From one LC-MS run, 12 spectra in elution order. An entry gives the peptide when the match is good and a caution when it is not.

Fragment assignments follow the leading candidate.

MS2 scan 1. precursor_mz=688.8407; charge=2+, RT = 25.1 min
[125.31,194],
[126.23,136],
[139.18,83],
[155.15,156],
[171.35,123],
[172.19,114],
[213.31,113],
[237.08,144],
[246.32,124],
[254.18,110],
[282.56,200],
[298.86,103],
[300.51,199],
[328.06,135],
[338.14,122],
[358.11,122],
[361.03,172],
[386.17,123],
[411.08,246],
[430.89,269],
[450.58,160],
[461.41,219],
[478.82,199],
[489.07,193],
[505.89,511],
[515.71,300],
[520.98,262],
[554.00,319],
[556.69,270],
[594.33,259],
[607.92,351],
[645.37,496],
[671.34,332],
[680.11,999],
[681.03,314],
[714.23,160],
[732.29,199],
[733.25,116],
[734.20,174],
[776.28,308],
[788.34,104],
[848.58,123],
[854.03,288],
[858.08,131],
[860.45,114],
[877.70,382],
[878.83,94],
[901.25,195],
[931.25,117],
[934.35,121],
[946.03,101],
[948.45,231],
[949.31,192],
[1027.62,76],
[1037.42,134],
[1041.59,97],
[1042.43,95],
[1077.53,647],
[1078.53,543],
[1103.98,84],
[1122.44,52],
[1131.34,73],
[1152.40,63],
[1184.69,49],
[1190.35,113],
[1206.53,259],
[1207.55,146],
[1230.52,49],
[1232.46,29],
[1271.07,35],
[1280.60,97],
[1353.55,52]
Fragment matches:
- 246.32: y_2 +VK
- 461.41: y_4 +QS
- 645.37: y_6 +PS
- 776.28: y_7 +M
- 948.45: y_9 +AT
- 1077.53: y_10 +E
- 1206.53: y_11 +E
- 732.29: b_6
- 1131.34: b_10
- 1230.52: b_11 +V
- 860.45: y_8-NH3
- 714.23: b_6-H2O
- 1027.62: b_9-NH3
- 680.11: p-H2O++
- 733.25: b_6 isotope
- 1078.53: y_10 isotope
- 1207.55: y_11 isotope
Putative peptide: [Acetyl]-KEEATMPSQSVK
Probability correct: 0.90
Elemental formula: C57H97N15O22S; Matched intensity: 34%; Residues whose order the peaks leave open: A4-T5, P7-S8, Q9-S10

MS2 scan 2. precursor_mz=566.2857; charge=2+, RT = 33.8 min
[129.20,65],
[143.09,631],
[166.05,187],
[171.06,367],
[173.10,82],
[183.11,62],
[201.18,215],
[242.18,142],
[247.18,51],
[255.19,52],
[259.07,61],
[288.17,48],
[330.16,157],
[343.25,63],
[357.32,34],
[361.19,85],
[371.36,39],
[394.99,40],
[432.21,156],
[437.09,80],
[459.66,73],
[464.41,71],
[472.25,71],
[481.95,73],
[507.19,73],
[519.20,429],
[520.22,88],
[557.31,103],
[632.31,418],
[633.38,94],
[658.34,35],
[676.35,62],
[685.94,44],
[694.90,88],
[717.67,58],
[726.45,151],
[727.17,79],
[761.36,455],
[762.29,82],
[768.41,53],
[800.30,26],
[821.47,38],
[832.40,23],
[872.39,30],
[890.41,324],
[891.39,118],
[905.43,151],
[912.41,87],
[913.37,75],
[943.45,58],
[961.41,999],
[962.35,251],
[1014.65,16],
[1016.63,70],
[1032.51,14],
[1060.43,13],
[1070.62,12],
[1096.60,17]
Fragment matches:
- 361.19: y_2 +E[Carbamidomethyl]R
- 432.21: y_3 +A
- 519.20: y_4 +S
- 632.31: y_5 +L
- 761.36: y_6 +E
- 890.41: y_7 +E
- 961.41: y_8 +A
- 171.06: b_2 +AV
- 242.18: b_3 +A
- 872.39: y_7-H2O
- 943.45: y_8-H2O
- 143.09: a_2
- 557.31: p-H2O++
- 520.22: y_4 isotope
- 633.38: y_5 isotope
- 762.29: y_6 isotope
- 891.39: y_7 isotope
- 962.35: y_8 isotope
Putative peptide: AVAEELSAE[Carbamidomethyl]R
Probability correct: 0.75

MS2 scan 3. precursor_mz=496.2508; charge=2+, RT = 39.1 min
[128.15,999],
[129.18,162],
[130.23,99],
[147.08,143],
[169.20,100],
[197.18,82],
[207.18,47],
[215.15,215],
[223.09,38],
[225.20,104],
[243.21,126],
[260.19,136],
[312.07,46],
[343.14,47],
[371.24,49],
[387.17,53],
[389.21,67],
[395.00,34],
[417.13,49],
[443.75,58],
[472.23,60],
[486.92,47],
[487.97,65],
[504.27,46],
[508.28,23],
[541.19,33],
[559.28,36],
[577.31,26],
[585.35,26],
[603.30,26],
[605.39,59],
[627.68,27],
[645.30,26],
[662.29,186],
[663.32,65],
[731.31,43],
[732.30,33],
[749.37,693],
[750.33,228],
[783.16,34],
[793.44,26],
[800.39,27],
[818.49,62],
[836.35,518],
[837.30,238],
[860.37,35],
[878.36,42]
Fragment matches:
- 147.08: y_1 +K
- 260.19: y_2 +L
- 389.21: y_3 +E
- 504.27: y_4 +D
- 605.39: y_5 +T
- 662.29: y_6 +G
- 749.37: y_7 +S
- 836.35: y_8 +S
- 243.21: b_2 +[Acetyl]-LS
- 387.17: b_4 +SG
- 603.30: b_6 +TD
- 371.24: y_3-H2O
- 645.30: y_6-NH3
- 731.31: y_7-H2O
- 225.20: b_2-H2O
- 312.07: b_3-H2O
- 585.35: b_6-H2O
- 128.15: a_1
- 215.15: a_2
- 663.32: y_6 isotope
- 750.33: y_7 isotope
- 837.30: y_8 isotope
Putative peptide: [Acetyl]-LSSGTDELK
Probability correct: 0.85
Elemental formula: C41H70N10O18; Matched intensity: 76%; Residues whose order the peaks leave open: none

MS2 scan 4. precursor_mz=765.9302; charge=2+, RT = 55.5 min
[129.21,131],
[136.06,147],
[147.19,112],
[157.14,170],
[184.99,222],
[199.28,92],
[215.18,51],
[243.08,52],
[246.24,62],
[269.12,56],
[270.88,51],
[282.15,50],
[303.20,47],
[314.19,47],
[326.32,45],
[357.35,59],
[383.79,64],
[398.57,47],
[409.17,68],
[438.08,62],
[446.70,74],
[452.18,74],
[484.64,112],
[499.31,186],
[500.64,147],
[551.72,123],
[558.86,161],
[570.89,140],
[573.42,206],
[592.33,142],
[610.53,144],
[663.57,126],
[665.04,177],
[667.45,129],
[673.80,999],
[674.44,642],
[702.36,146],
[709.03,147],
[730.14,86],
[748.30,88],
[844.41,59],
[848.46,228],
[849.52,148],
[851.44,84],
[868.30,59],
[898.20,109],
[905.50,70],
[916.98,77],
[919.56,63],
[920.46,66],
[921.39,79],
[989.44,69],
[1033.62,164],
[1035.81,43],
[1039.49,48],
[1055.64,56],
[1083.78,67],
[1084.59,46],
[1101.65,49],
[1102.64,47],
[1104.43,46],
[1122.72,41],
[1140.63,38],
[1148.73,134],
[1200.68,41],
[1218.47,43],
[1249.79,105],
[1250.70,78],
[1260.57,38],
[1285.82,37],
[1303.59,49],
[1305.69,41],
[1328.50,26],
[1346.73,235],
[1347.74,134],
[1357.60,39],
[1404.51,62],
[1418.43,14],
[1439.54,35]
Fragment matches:
- 147.19: y_1 +K
- 246.24: y_2 +V
- 409.17: y_3 +Y
- 848.46: y_8
- 1033.62: y_9 +K[Carbamidomethyl]
- 1148.73: y_10 +D
- 1249.79: y_11 +T
- 1346.73: y_12 +P
- 673.80: y_12++
- 184.99: b_2 +AL
- 282.15: b_3 +P
- 1122.72: b_11
- 1285.82: b_12 +Y
- 665.04: y_12-H2O++
- 157.14: a_2
- 136.06: Y immonium
- 849.52: y_8 isotope
- 1250.70: y_11 isotope
- 1347.74: y_12 isotope
Putative peptide: ALPTDK[Carbamidomethyl]PLASAYVK
Probability correct: 0.70

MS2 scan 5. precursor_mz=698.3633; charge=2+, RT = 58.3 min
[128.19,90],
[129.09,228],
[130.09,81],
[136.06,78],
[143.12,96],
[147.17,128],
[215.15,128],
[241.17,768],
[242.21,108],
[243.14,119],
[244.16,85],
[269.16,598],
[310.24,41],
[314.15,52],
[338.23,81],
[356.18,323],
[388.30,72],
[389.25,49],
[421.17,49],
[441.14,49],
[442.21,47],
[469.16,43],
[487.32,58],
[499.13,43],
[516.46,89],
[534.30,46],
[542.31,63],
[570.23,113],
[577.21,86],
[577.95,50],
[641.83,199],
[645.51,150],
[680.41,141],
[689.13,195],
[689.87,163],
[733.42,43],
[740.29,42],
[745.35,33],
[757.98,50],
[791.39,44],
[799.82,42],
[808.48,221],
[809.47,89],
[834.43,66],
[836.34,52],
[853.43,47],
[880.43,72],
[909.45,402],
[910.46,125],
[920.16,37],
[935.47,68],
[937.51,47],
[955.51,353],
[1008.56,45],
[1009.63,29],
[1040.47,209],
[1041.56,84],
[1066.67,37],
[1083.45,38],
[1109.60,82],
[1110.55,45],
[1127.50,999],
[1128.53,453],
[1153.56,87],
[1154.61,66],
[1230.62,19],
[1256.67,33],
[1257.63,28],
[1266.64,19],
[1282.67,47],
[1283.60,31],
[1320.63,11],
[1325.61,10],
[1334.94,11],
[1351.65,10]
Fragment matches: no assignments
Putative peptide: not identified

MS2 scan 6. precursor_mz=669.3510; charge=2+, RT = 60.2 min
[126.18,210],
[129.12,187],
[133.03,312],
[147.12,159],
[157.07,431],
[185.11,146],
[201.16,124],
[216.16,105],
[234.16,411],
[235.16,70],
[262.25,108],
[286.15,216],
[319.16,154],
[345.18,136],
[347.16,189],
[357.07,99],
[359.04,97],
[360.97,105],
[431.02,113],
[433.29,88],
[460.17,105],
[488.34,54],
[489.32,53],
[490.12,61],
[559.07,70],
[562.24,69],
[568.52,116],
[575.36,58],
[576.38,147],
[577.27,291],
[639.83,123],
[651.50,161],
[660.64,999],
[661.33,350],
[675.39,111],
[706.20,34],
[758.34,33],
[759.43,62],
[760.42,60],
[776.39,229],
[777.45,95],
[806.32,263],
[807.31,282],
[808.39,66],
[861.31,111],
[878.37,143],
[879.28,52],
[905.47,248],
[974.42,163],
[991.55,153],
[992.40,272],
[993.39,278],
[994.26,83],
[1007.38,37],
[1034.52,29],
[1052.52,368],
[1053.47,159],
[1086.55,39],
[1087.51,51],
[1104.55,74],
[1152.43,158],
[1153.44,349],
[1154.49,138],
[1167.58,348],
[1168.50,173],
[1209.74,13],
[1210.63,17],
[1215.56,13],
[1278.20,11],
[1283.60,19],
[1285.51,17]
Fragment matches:
- 147.12: y_1 +K
- 234.16: y_2 +S
- 347.16: y_3 +L
- 460.17: y_4 +L
- 675.39: y_6 +SQ
- 776.39: y_7 +T
- 905.47: y_8 +E
- 1052.52: y_9 +F
- 1167.58: y_10 +D
- 286.15: b_2 +[Acetyl]-KD
- 433.29: b_3 +F
- 562.24: b_4 +E
- 878.37: b_7 +TSQ
- 991.55: b_8 +L
- 1104.55: b_9 +L
- 129.12: y_1-H2O
- 216.16: y_2-H2O
- 758.34: y_7-H2O
- 759.43: y_7-NH3
- 1034.52: y_9-H2O
- 575.36: y_10-H2O++
- 861.31: b_7-NH3
- 974.42: b_8-NH3
- 1086.55: b_9-H2O
- 1087.51: b_9-NH3
- 660.64: p-H2O++
- 661.33: p-NH3++
- 777.45: y_7 isotope
- 879.28: b_7 isotope
- 1053.47: y_9 isotope
- 1168.50: y_10 isotope
Putative peptide: [Acetyl]-KDFETSQLLSK
Probability correct: 0.70

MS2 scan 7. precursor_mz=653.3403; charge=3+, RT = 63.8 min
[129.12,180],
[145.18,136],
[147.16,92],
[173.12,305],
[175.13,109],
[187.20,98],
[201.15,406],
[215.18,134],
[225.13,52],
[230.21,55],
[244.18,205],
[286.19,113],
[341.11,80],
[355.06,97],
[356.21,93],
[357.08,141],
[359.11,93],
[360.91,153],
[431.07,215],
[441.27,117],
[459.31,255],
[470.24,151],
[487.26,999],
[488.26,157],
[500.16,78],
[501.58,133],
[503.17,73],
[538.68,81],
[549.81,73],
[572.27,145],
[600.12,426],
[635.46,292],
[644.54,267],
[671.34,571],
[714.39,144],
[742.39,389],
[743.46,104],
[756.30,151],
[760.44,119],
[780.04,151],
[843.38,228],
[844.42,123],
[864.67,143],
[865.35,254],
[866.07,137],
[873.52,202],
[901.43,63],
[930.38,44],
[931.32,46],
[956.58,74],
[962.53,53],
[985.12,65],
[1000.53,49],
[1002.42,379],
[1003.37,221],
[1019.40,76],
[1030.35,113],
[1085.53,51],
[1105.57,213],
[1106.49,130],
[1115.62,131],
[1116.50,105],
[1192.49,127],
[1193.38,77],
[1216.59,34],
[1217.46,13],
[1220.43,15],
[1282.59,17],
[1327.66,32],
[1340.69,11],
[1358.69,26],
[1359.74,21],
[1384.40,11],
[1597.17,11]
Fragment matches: no assignments
Putative peptide: no reliable match

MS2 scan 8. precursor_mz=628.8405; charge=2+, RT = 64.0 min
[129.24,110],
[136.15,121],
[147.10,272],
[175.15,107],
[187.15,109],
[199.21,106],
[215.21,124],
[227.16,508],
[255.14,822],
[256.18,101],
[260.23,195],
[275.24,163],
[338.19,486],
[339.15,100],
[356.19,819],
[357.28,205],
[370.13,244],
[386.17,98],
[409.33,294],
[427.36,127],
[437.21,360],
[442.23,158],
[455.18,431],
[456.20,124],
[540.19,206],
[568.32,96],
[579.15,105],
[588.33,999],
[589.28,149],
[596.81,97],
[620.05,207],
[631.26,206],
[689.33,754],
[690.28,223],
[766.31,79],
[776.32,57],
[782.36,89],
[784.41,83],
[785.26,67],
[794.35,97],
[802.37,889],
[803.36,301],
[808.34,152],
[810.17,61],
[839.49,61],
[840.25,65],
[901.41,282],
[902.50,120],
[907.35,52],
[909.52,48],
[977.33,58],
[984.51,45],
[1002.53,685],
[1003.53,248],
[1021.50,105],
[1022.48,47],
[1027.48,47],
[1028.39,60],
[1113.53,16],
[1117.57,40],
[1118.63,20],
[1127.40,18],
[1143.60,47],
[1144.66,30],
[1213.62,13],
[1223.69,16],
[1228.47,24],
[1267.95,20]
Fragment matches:
- 147.10: y_1 +K
- 275.24: y_2 +Q
- 588.33: y_5 +PSE
- 689.33: y_6 +T
- 802.37: y_7 +L
- 901.41: y_8 +V
- 1002.53: y_9 +T
- 1117.57: y_10 +D
- 255.14: b_2 +[Delta:H(2)C(2)]-ID
- 356.19: b_3 +T
- 455.18: b_4 +V
- 568.32: b_5 +L
- 766.31: b_7 +TP
- 386.17: y_3-H2O
- 784.41: y_7-H2O
- 442.23: y_8-H2O++
- 984.51: y_9-H2O
- 338.19: b_3-H2O
- 437.21: b_4-H2O
- 227.16: a_2
- 620.05: p-H2O++
- 357.28: b_3 isotope
- 456.20: b_4 isotope
- 589.28: y_5 isotope
- 690.28: y_6 isotope
- 803.36: y_7 isotope
- 902.50: y_8 isotope
- 1003.53: y_9 isotope
- 1118.63: y_10 isotope
Putative peptide: [Delta:H(2)C(2)]-IDTVLTPSEQK
Probability correct: 0.85
Matched intensity: 73%; Residues whose order the peaks leave open: S8-E9

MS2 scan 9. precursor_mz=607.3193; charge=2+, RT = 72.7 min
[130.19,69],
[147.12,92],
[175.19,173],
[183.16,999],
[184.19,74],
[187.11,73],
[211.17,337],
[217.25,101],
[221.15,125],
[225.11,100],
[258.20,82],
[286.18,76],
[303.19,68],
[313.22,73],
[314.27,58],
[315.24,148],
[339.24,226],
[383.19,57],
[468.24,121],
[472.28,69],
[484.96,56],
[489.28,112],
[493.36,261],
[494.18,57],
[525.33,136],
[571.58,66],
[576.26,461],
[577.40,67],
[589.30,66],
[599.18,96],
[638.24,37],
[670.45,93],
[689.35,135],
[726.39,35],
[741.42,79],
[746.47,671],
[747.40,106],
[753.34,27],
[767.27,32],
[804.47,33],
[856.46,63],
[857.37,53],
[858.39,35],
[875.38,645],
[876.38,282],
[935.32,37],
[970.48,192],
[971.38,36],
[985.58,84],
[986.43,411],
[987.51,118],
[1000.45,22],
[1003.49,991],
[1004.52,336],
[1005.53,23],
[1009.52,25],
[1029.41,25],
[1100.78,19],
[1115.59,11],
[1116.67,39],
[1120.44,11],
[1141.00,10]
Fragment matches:
- 175.19: y_1 +R
- 303.19: y_2 +Q
- 489.28: y_3 +W
- 576.26: y_4 +S
- 689.35: y_5 +I
- 746.47: y_6 +G
- 875.38: y_7 +E
- 1003.49: y_8 +Q
- 1116.67: y_9 +L
- 211.17: b_2 +[Delta:H(2)C(2)]-AL
- 339.24: b_3 +Q
- 468.24: b_4 +E
- 525.33: b_5 +G
- 638.24: b_6 +I
- 286.18: y_2-NH3
- 472.28: y_3-NH3
- 985.58: y_8-H2O
- 493.36: y_8-H2O++
- 183.16: a_2
- 599.18: p-NH3++
- 577.40: y_4 isotope
- 747.40: y_6 isotope
- 876.38: y_7 isotope
- 1004.52: y_8 isotope
Putative peptide: [Delta:H(2)C(2)]-ALQEGISWQR
Probability correct: 0.90
Matched intensity: 71%; Residues whose order the peaks leave open: none

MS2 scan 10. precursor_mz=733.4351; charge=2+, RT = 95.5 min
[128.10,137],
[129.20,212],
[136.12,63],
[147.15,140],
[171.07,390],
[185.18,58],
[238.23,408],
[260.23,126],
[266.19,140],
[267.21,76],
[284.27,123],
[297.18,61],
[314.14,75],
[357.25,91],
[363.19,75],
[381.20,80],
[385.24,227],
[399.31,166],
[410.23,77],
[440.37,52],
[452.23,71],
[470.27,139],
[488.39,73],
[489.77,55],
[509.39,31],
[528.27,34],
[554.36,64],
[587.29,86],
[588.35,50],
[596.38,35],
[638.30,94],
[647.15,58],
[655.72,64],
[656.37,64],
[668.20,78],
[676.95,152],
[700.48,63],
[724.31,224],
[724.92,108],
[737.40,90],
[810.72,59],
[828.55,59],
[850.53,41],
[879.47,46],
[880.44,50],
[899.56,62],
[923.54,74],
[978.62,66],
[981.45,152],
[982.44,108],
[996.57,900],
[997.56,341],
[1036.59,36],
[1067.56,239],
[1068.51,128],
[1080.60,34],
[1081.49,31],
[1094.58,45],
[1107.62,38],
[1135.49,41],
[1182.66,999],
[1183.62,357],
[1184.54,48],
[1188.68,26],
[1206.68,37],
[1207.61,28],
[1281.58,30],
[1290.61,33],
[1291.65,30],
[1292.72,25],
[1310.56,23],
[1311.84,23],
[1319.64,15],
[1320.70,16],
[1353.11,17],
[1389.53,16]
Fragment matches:
- 147.15: y_1 +K
- 260.23: y_2 +L
- 488.39: y_4 +EV
- 587.29: y_5 +V
- 700.48: y_6 +I
- 828.55: y_7 +Q
- 899.56: y_8 +A
- 996.57: y_9 +P
- 1067.56: y_10 +A
- 1182.66: y_11 +D
- 284.27: b_2 +[Acetyl]-IK
- 399.31: b_3 +D
- 470.27: b_4 +A
- 638.30: b_6 +PA
- 879.47: b_8 +QI
- 1107.62: b_10 +VE
- 1206.68: b_11 +V
- 1319.64: b_12 +L
- 129.20: y_1-H2O
- 266.19: b_2-H2O
- 381.20: b_3-H2O
- 452.23: b_4-H2O
- 1188.68: b_11-H2O
- 128.10: a_1
- 724.31: p-H2O++
- 997.56: y_9 isotope
- 1068.51: y_10 isotope
- 1183.62: y_11 isotope
- 1207.61: b_11 isotope
Putative peptide: [Acetyl]-IKDAPAQIVEVLK
Probability correct: 0.70

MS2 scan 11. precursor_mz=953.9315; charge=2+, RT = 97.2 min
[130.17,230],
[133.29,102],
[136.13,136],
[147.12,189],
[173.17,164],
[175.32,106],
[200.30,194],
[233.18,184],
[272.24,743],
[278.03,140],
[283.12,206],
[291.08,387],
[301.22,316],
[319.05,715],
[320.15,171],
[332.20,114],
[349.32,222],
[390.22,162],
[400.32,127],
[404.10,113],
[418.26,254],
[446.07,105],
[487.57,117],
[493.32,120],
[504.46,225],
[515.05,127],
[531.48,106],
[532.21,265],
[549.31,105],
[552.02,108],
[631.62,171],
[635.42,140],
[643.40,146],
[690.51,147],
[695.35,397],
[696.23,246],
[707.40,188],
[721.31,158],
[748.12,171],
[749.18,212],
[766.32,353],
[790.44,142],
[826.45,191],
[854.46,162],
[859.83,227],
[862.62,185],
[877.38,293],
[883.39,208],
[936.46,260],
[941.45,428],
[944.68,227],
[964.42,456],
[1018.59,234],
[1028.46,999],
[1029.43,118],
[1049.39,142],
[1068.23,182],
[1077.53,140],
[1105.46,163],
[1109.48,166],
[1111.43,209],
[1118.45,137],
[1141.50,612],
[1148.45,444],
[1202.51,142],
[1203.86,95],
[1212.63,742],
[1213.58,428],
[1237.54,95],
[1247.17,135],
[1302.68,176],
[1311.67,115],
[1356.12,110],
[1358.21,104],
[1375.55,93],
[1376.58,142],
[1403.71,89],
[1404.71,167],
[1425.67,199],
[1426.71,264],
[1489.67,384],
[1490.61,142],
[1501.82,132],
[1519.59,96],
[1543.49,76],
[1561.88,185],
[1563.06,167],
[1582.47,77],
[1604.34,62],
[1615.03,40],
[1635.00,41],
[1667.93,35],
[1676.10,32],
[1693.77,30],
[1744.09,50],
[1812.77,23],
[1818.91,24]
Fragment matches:
- 147.12: y_1 +K
- 549.31: y_4 +C[Carbamidomethyl]IE
- 707.40: y_6 +SA
- 854.46: y_7 +M[Oxidation]
- 941.45: y_8 +S
- 1028.46: y_9 +S
- 1141.50: y_10 +L
- 1212.63: y_11 +A
- 1375.55: y_12 +Y
- 1489.67: y_13 +N
- 319.05: b_2 +[Acetyl]-EF
- 418.26: b_3 +V
- 532.21: b_4 +N
- 695.35: b_5 +Y
- 766.32: b_6 +A
- 301.22: b_2-H2O
- 291.08: a_2
- 390.22: a_3
- 136.13: Y immonium
- 1029.43: y_9 isotope
- 1213.58: y_11 isotope
- 1490.61: y_13 isotope
Putative peptide: [Acetyl]-EFVNYALSSM[Oxidation]SAC[Carbamidomethyl]IEK
Probability correct: 0.90
Elemental formula: C82H127N19O29S2; Matched intensity: 39%; Residues whose order the peaks leave open: E1-F2, S11-A12, C13-E15

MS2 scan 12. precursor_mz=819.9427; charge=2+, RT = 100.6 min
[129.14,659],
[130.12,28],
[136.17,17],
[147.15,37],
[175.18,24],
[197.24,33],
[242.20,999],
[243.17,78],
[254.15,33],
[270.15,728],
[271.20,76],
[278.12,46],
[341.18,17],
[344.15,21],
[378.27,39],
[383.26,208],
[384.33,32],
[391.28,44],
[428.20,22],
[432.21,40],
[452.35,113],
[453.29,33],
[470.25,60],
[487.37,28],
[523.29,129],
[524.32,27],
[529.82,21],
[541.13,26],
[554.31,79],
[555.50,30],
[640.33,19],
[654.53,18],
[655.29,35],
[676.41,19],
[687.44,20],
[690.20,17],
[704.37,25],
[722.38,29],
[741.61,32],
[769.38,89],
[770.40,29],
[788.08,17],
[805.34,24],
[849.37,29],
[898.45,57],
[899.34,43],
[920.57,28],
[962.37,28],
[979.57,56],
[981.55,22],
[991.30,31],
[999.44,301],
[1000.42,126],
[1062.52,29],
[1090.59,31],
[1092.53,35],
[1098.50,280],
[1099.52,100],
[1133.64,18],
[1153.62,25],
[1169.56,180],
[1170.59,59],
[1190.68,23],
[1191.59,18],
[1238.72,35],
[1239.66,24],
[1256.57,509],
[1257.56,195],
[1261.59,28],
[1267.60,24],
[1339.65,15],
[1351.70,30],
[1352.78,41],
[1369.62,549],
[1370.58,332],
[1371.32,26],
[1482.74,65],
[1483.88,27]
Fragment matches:
- 147.15: y_1 +K
- 278.12: y_2 +M
- 391.28: y_3 +L
- 554.31: y_4 +Y
- 655.29: y_5 +T
- 769.38: y_6 +N
- 898.45: y_7 +E
- 999.44: y_8 +T
- 1098.50: y_9 +V
- 1169.56: y_10 +A
- 1256.57: y_11 +S
- 1369.62: y_12 +L
- 1482.74: y_13 +L
- 270.15: b_2 +[Carbamidomethyl]-VL
- 383.26: b_3 +L
- 470.25: b_4 +S
- 640.33: b_6 +AV
- 1351.70: y_12-H2O
- 452.35: b_4-H2O
- 523.29: b_5-H2O
- 129.14: a_1
- 242.20: a_2
- 384.33: b_3 isotope
- 555.50: y_4 isotope
- 770.40: y_6 isotope
- 1000.42: y_8 isotope
- 1099.52: y_9 isotope
- 1170.59: y_10 isotope
- 1257.56: y_11 isotope
- 1370.58: y_12 isotope
- 1483.88: y_13 isotope
Putative peptide: [Carbamidomethyl]-VLLSAVTENTYLMK
Probability correct: 0.55

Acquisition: The sample originates from Danio rerio. The study characterises extracellular vesicles (exosomes) in zebrafish using CD63-pHluorin as a marker. EVs from cultured zebrafish fibroblasts were profiled first. Then EVs from dissociated 3 dpf embryos expressing CD63-pHluorin in the yolk syncytial layer were enriched by GFP-trap and compared with a background pull-down from non-expressing control embryos. Sample conditions: material: extracellular vesicles. enzyme=trypsin. The instrument was LTQ Orbitrap, and the fragmentation method was HCD. Low-resolution MS/MS; allow 0.5 m/z on fragment masses.